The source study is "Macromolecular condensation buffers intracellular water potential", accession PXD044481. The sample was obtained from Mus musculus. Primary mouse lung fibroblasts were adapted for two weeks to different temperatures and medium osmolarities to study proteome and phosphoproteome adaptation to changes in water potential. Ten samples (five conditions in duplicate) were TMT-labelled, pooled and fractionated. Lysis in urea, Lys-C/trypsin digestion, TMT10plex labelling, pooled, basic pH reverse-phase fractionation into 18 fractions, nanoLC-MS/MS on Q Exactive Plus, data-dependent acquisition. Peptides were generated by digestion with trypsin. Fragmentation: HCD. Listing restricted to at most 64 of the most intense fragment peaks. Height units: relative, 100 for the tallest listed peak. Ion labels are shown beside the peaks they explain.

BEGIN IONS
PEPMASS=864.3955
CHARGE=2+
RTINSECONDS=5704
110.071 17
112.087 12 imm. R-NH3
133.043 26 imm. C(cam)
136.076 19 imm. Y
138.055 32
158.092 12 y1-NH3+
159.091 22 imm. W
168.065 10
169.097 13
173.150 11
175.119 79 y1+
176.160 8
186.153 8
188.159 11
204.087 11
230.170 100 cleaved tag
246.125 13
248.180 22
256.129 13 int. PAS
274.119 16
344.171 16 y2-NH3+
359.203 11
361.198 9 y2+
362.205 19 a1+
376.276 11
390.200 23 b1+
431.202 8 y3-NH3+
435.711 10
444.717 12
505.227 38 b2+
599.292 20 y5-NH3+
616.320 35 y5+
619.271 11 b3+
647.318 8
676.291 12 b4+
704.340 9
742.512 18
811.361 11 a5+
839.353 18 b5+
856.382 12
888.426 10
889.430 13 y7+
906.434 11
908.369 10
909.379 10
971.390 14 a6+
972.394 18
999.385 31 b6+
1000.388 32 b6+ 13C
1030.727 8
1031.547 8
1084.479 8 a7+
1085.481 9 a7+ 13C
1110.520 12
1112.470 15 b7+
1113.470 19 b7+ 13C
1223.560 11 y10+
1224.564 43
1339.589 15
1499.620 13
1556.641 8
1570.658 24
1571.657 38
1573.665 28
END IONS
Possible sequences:
1. [TMT6plex]-C[Carbamidomethyl]DNGYC[Carbamidomethyl]IPASWR (99%)
Explained intensity: 56% | Backbone bonds with an ion: 9 of 11 | Protein match: Low-density lipoprotein receptor-related protein 2 (Lrp2, A2ARV4) | Location: 35-46